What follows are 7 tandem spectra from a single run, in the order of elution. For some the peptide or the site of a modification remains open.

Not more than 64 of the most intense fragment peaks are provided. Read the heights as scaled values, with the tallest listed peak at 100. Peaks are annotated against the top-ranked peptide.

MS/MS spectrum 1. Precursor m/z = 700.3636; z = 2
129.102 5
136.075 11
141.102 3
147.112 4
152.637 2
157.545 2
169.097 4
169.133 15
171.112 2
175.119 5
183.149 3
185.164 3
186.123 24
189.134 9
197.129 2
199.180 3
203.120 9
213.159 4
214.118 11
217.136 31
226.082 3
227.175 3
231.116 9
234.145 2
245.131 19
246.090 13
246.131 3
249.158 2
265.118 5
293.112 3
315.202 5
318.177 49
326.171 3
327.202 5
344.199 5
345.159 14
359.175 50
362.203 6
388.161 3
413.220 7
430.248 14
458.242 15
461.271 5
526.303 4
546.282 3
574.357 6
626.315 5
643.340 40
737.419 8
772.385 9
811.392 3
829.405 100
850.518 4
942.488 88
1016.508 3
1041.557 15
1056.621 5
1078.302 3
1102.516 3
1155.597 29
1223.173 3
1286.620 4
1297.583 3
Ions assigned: {"171.112": "internal-IG", "175.119": "y1", "185.164": "internal-VI-CO", "186.123": "internal-NV-CO", "213.159": "internal-VI", "214.118": "internal-NV", "217.136": "a2", "245.131": "b2", "246.090": "internal-MN", "318.177": "y2", "326.171": "internal-PID", "327.202": "internal-NVI", "345.159": "internal-MNV", "359.175": "b3", "430.248": "a4", "458.242": "b4", "546.282": "y4", "626.315": "y5-NH3", "643.340": "y5", "772.385": "y6", "811.392": "y7-H2O", "829.405": "y7", "942.488": "y8", "1041.557": "y9", "1155.597": "y10"}
Best hit: IMNVIGEPIDE[+14.0157]R
Certainty: likely, 65%
Alternatives: IMNVIGEPIDER[+14.0157] [long shot, 25%]
Taxon: Homo sapiens

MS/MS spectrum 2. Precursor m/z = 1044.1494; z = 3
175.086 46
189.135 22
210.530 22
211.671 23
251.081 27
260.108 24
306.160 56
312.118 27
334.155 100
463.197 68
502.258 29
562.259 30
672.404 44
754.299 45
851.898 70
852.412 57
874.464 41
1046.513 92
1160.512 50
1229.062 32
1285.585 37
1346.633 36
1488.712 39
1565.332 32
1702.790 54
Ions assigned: {"189.135": "y1", "306.160": "a2", "334.155": "b2", "463.197": "b3", "672.404": "y5", "851.898": "y15 2+", "874.464": "y7", "1046.513": "y9", "1346.633": "y11", "1702.790": "y15"}
Best hit: FWEVISDEHGIDPTGTYHGDSDLQLER[+14.0157]
Certainty: long shot, 35%
Alternatives: FWEVISDEHGIDPTGTYHGDSDLQLE[+14.0157]R [long shot, 5%]

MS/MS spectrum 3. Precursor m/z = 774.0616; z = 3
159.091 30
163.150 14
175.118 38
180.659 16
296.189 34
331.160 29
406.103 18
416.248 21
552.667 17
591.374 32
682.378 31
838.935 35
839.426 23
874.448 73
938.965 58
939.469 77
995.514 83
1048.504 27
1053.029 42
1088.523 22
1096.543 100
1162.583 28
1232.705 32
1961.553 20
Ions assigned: {"175.118": "y1", "296.189": "y4 2+", "331.160": "b3", "591.374": "y4", "838.935": "y14 2+", "839.426": "b8-H2O", "874.448": "y15 2+", "938.965": "y16 2+", "939.469": "y16 2+ iso1", "995.514": "y17 2+", "1053.029": "y18 2+", "1096.543": "y19 2+"}
Best hit: KSDLEANVEALVEES[+27.9949]SFLRR
Certainty: long shot, 20%
Alternatives: KSDLEANVEALVEESS[+27.9949]FLRR [long shot, 20%]

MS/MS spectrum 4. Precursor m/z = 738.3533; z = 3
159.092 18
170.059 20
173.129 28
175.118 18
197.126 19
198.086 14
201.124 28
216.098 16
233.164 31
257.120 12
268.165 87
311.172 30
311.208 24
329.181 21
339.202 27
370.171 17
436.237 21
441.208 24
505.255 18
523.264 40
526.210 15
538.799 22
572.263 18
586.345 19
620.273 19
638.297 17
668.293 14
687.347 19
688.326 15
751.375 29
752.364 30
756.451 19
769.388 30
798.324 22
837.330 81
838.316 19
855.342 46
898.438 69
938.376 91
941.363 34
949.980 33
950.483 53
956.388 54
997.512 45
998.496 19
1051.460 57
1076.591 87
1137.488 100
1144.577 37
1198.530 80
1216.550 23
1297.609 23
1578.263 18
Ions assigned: none made
Best hit: not identified

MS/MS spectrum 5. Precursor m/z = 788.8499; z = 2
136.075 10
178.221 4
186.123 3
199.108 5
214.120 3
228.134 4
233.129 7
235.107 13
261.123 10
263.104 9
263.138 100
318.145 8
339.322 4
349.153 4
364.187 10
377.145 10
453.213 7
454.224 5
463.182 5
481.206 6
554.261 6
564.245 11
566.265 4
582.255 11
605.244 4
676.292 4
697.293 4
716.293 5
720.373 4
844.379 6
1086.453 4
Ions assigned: {"136.075": "immonium Y", "199.108": "internal-TP", "228.134": "internal-NL", "233.129": "internal-PY-CO", "235.107": "a2", "261.123": "internal-PY", "263.104": "b2", "263.138": "y2", "318.145": "internal-PYG", "349.153": "a3", "364.187": "y3", "377.145": "b3", "481.206": "internal-PYGY", "566.265": "y5-H2O", "582.255": "internal-PYGYT", "716.293": "b7-NH3", "844.379": "y7"}
Best hit: DFNLDGAPYGYTPF
Certainty: likely, 80%

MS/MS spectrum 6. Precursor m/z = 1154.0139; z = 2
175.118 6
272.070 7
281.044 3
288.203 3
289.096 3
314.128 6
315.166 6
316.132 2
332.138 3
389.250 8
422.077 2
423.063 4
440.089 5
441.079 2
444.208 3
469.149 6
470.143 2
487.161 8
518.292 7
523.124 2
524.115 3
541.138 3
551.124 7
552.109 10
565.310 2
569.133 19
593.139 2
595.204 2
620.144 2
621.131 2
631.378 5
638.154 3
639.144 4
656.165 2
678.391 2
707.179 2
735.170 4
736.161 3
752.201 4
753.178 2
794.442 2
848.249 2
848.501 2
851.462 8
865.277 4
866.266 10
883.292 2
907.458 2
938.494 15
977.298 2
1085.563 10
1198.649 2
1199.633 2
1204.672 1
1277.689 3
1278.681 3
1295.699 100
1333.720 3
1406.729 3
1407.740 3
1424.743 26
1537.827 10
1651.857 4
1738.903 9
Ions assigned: {"175.118": "y1", "272.070": "b2-NH3", "281.044": "internal-C[+47.9847]E", "288.203": "y2", "289.096": "b2", "315.166": "internal-SNL", "389.250": "y3", "422.077": "b3-H2O", "423.063": "b3-NH3", "440.089": "b3", "444.208": "internal-ESNL", "518.292": "y4", "541.138": "a4", "551.124": "b4-H2O", "552.109": "b4-NH3", "569.133": "b4", "631.378": "y5", "638.154": "b5-H2O", "639.144": "b5-NH3", "656.165": "b5", "752.201": "b6-H2O", "753.178": "b6-NH3", "794.442": "y6", "851.462": "y7", "865.277": "b7-H2O", "866.266": "b7-NH3", "883.292": "b7", "938.494": "y8", "1085.563": "y9", "1198.649": "y10", "1277.689": "y11-H2O", "1278.681": "y11-NH3", "1295.699": "y11", "1406.729": "y12-H2O", "1407.740": "y12-H2O iso1", "1424.743": "y12", "1537.827": "y13", "1651.857": "y14", "1738.903": "y15"}
Best hit: QC[+57.0215]C[+47.9847]ESNLEPLFSGYIETLR
Certainty: very likely, 90%
Modified residues: carbamidomethylation on C2 and trioxidation on C3

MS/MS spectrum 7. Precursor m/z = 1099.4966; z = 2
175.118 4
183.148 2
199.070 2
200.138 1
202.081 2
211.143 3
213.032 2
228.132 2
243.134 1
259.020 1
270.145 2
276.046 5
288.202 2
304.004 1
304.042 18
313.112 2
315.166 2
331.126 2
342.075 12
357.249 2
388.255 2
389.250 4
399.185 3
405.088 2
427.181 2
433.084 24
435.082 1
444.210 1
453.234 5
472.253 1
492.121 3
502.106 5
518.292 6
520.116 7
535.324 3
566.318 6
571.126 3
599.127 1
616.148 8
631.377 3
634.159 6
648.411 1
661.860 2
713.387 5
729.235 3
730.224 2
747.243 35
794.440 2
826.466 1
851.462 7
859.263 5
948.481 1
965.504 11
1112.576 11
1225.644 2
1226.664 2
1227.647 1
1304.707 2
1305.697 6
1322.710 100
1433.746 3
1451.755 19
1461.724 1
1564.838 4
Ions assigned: {"175.118": "y1", "183.148": "internal-PL-CO", "200.138": "internal-NL-CO", "202.081": "internal-SN", "211.143": "internal-PL", "228.132": "internal-NL", "243.134": "internal-LE", "276.046": "a2", "288.202": "y2", "304.042": "b2", "313.112": "internal-ESN-H2O", "315.166": "internal-SNL", "331.126": "internal-ESN", "389.250": "y3", "405.088": "a3", "433.084": "b3", "444.210": "internal-ESNL", "472.253": "internal-PLFN", "492.121": "a4", "502.106": "b4-H2O", "518.292": "y4", "520.116": "b4", "616.148": "b5-H2O", "631.377": "y5", "634.159": "b5", "661.860": "y11 2+", "729.235": "b6-H2O", "747.243": "b6", "794.440": "y6", "851.462": "y7", "859.263": "b7-NH3", "948.481": "y8-NH3", "965.504": "y8", "1112.576": "y9", "1304.707": "y11-H2O", "1322.710": "y11", "1433.746": "y12-H2O", "1451.755": "y12", "1564.838": "y13"}
Best hit: C[+39.9949]C[+57.0215]ESNLEPLFNGYIETLR
Certainty: very likely, 90%
Modified residues: cyclised carbamidomethylation on C1 and carbamidomethylation on C2 | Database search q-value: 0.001

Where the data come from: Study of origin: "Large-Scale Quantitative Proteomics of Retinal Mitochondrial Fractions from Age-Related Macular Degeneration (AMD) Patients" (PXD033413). Taxonomy: Homo sapiens. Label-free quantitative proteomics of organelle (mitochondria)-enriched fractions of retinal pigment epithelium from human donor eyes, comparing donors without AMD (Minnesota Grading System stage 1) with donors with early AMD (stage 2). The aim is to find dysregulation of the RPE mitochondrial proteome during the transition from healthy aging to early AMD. Sample conditions: material: retinal pigment epithelium, organelle-enriched fraction; clinical group: no AMD (Minnesota Grading System stage 1). Enzymatic digestion was performed using trypsin. Recorded on Orbitrap Fusion Lumos.